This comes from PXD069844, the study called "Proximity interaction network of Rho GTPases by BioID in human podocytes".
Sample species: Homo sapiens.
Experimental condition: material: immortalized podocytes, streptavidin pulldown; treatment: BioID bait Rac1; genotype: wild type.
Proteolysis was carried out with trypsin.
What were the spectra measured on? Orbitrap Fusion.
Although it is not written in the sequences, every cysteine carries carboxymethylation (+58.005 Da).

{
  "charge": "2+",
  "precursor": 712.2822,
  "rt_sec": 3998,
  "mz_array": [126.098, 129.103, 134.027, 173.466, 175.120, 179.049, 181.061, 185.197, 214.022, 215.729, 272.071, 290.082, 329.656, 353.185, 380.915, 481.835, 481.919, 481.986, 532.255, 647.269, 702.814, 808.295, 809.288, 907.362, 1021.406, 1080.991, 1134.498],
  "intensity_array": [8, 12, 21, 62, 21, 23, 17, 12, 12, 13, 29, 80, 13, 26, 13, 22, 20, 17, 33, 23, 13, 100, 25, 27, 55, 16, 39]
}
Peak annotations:
- y1, 175.120
- y4, 532.255
- y6, 808.295
- y7, 907.362
- y8, 1021.406
- y9, 1134.498
- b2, 290.082
- b2-18, 272.071
- a1, 134.027
Interpretation: CQLNVCDNENR
Certainty: 0.99
PTMs: only the fixed ones
Molecular formula: C53H86N18O24S2
Precursor error: -0.4 ppm
Cleavages seen: 6 of 10
Source protein: Ankyrin repeat domain-containing protein 26 (ANKRD26, Q9UPS8)
Protein's organism: Homo sapiens
Measured neutral mass: 1422.550 Da
Order not fixed by the main ion series: C1-Q2, C6-D7, N8-N10